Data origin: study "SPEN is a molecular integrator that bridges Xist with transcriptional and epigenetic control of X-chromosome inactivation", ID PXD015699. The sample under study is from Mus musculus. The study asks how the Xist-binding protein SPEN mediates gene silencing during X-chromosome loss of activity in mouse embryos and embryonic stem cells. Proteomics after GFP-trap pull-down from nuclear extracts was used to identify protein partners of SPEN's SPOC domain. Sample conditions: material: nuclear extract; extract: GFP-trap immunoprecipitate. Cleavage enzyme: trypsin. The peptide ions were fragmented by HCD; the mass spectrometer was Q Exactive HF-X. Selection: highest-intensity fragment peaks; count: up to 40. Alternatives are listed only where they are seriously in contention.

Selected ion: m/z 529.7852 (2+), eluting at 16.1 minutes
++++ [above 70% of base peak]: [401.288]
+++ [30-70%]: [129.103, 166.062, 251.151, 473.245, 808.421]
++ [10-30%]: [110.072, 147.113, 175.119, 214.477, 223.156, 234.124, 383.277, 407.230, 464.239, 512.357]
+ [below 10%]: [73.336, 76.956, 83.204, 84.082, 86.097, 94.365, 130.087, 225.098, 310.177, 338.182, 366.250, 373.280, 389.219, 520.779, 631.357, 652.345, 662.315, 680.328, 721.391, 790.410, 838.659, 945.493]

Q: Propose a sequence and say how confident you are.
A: IHSGEKPYK (very strong)

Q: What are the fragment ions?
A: 147.113 = y1; 310.177 = y2; 407.230 = y3; 721.391 = y6; 808.421 = y7; 473.245 = y8 2+; 251.151 = b2; 338.182 = b3; 652.345 = b6; 129.103 = y1-H2O; 130.087 = y1-NH3; 389.219 = y3-H2O; 790.410 = y7-H2O; 464.239 = y8-H2O 2+; 223.156 = a2; 520.779 = precursor-H2O 2+; 225.098 = HS internal; 84.082 = immonium K-NH3; 86.097 = immonium L/I; 110.072 = immonium H

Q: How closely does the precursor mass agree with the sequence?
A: Error in ppm: +0.2 (calculated m/z 529.7851).